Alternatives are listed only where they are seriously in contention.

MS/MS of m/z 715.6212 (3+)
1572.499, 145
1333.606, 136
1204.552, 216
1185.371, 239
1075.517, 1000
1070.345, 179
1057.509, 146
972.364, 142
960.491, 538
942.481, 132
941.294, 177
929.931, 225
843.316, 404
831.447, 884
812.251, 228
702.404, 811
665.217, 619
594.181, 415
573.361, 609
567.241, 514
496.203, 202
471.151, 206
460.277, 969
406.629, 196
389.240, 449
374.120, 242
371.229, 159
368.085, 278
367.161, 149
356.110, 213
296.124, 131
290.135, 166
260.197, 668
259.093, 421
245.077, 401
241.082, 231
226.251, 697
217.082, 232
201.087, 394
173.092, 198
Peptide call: AES(ph)PEAM(ox)EEDEEEIAEIK
How sure: very strong
Chemical formula: C84H134N19O42PS
Calculated mass: 2143.8392 Da
Precursor error: +1.2 ppm
Cleavages seen: 14 of 17
Precursor neutral mass: 2143.842 Da
Order taken from the database: A1-E2, P4-E5, I17-K18
Fragment ions:
mz,ion
173.092,a2+
201.087,b2+
217.082,internal-ED-CO
241.082,internal-EE-H2O
245.077,internal-ED
259.093,internal-EE
260.197,y2+
356.110,internal-EED-H2O
367.161,b4-H3PO4+
368.085,b3+
371.229,y3-H2O+
374.120,internal-EED
389.240,y3+
460.277,y4+
496.203,b5-H3PO4+
567.241,b6-H3PO4+
573.361,y5+
594.181,b5+
665.217,b6+
702.404,y6+
812.251,b7+
831.447,y7+
843.316,b8-H3PO4+
941.294,b8+
942.481,y8-H2O+
960.491,y8+
972.364,b9-H3PO4+
1057.509,y9-H2O+
1070.345,b9+
1075.517,y9+
1185.371,b10+
1204.552,y10+
1333.606,y11+
1572.499,b13+

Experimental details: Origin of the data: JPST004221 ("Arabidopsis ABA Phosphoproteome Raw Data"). Organism of origin: Arabidopsis thaliana. Enzyme: trypsin. Instrument used: Q Exactive. Fragmentation used: HCD.